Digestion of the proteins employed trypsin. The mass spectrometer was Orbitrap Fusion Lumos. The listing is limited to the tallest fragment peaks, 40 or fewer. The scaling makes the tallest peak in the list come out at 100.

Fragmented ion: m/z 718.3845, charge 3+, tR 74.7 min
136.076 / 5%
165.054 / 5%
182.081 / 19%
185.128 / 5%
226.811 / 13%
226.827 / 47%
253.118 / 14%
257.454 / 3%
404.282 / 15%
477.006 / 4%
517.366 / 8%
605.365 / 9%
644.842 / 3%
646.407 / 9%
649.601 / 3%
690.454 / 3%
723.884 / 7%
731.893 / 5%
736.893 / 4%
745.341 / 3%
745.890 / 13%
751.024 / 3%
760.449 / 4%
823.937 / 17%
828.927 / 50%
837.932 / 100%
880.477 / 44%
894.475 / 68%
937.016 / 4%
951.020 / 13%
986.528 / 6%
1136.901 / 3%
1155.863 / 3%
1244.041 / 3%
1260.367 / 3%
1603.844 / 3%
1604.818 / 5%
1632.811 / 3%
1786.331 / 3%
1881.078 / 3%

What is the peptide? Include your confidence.
(tmtpro)-VLENAEGDRTTPSIIAY, probability 0.99

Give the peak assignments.
imm Y (136.076) | y1 (182.081) | internal IA (185.128) | y2 (253.118) | b1 (404.282) | b2 (517.366) | b9^2 (644.842) | b3 (646.407) | b11^2 (745.890) | b4 (760.449) | b13-18^2 (828.927) | b13^2 (837.932) | b14^2 (894.475) | b15^2 (951.020) | b16^2 (986.528)

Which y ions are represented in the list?
y1 and y2.

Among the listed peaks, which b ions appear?
b1, b2, b3, b4, b9, b11, b13, b14, b15 and b16.

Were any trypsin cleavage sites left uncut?
Yes, 1: after R9.

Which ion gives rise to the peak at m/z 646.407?
m/z 646.407: b3, the first 3 residues (VLE), charge 1+.